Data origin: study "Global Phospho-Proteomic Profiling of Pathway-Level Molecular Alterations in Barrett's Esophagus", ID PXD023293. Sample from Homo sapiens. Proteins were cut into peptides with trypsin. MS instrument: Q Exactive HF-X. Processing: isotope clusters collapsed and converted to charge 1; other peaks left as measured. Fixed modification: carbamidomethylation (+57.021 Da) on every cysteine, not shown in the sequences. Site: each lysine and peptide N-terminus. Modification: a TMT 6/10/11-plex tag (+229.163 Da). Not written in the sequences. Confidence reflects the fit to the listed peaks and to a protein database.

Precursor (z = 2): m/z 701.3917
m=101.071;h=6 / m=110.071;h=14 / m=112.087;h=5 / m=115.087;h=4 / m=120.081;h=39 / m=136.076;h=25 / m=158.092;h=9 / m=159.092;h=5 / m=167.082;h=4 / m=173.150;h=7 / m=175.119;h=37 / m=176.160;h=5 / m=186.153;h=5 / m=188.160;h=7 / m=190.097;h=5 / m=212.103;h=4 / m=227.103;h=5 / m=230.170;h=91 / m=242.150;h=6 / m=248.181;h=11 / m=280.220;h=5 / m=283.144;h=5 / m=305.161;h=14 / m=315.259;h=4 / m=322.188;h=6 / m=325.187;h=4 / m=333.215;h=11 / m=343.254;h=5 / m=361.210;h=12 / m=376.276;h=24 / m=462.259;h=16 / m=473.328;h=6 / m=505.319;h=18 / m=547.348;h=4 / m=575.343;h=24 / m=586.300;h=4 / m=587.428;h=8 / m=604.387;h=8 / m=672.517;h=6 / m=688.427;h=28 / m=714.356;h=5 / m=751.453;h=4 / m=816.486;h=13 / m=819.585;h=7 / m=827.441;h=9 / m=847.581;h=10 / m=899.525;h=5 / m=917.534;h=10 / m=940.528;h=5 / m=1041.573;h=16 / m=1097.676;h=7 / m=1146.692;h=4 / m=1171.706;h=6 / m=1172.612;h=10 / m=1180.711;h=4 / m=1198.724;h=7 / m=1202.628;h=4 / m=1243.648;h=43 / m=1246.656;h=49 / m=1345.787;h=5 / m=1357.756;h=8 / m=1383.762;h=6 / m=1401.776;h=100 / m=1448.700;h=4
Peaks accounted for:
175.119 → y1 +R
322.188 → y2 +F
586.300 → y4 +TY
714.356 → y5 +Q
827.441 → y6 +L
940.528 → y7 +I
1041.573 → y8 +T
361.210 → b1 +M
462.259 → b2 +T
575.343 → b3 +I
688.427 → b4 +L
816.486 → b5 +Q
917.534 → b6 +T
158.092 → y1-NH3
305.161 → y2-NH3
899.525 → b6-H2O
333.215 → a1
547.348 → a3
1401.776 → parent
101.071 → imm(Q)
112.087 → imm(R-NH3)
120.081 → imm(F)
136.076 → imm(Y)
230.170 → tag ion
Putative IDs:
1) MTILQTYFR (prob. 0.99)
PTMs: only the fixed ones; Elemental formula: C62[13C]4H105N14[15N]O16S; Theoretical neutral mass: 1400.7689 Da; Precursor error: -0.0 ppm; Intensity explained: 58%; Bonds covered: 8 of 8; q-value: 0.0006; Protein match: V-type proton ATPase subunit G 1 (ATP6V1G1, O75348); Position in protein: 81-89; Order not fixed by the main ion series: none